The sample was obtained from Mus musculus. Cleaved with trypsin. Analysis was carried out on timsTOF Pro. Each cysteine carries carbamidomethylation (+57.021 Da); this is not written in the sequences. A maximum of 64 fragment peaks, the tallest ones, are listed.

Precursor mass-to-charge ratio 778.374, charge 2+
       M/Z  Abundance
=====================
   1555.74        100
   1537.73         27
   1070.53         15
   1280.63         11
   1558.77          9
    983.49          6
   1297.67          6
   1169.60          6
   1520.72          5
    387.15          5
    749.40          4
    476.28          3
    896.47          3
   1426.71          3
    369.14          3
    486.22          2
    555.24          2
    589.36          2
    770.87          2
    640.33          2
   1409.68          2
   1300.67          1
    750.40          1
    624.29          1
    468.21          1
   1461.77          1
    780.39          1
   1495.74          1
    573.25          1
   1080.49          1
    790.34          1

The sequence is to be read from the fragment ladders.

A neutral mass of 1554.733 Da follows from the precursor at m/z 778.374 with charge 2+.

y ions in order from the C-terminus, measured from water plus a proton (19.018):
y? 476.28: +457.26 = an unread stretch
y? 589.36: +113.08 = L/I
y? 749.40: +160.04 = C(+57.02)
y? 896.47: +147.07 = F
y? 983.49: +87.02 = S
y? 1070.53: +87.04 = S
y? 1169.60: +99.07 = V
y? 1297.67: +128.07 = Q
y? 1426.71: +129.04 = E
Step from the final y ion to the whole peptide (MH+): 129.03 = E

b ions in order from the N-terminus, measured from a proton (1.007):
b? 387.15: +386.14 = an unread stretch
b? 486.22: +99.07 = V
b? 573.25: +87.03 = S

These singly charged ions give only part of the sequence: EEQVSSFCL<457.26>. L is written for L/I.

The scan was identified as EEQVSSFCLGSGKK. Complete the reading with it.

457.26 = GSGKK (calculated 457.265)
Its calculated mass is 1554.735 Da, and the precursor gives 1554.733.

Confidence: very high
Fragment assignments: y_5 476.28, y_6 +L 589.36, y_7 +C 749.40, y_8 +F 896.47, y_9 +S 983.49, y_10 +S 1070.53, y_11 +V 1169.60, y_12 +Q 1297.67, y_13 +E 1426.71, b_3 +EEQ 387.15, b_4 +V 486.22, b_5 +S 573.25, y_12-NH3 1280.63, y_12-H2O^2 640.33, y_13-NH3 1409.68, b_3-H2O 369.14, b_4-H2O 468.21, b_5-H2O 555.24, parent 1555.74